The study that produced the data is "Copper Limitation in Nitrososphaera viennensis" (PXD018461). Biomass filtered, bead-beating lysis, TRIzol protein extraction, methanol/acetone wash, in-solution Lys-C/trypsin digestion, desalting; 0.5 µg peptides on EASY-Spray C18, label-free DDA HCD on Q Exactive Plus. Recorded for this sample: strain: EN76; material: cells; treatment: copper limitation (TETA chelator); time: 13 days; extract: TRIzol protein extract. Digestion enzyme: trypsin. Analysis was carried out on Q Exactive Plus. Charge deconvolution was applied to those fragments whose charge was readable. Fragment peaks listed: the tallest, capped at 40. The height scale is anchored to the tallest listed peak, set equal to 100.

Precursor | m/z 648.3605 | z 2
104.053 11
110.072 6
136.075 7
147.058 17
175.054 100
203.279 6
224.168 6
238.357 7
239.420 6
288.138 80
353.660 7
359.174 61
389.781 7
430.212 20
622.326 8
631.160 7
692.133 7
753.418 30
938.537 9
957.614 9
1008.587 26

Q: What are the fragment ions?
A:
753.418  y6
1008.587  y9
175.054  b1
288.138  b2
359.174  b3
430.212  b4
622.326  y5-H2O
147.058  a1
104.053  immonium M
110.072  immonium H

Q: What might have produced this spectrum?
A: [+43.0058]-MLAAILQDHKL
Est. probability: 90%

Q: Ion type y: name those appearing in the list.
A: y6 and y9.

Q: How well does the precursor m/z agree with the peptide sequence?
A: The mass error is -0.2 ppm, as the calculated m/z is 648.3606.

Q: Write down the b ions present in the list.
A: b1, b2, b3 and b4.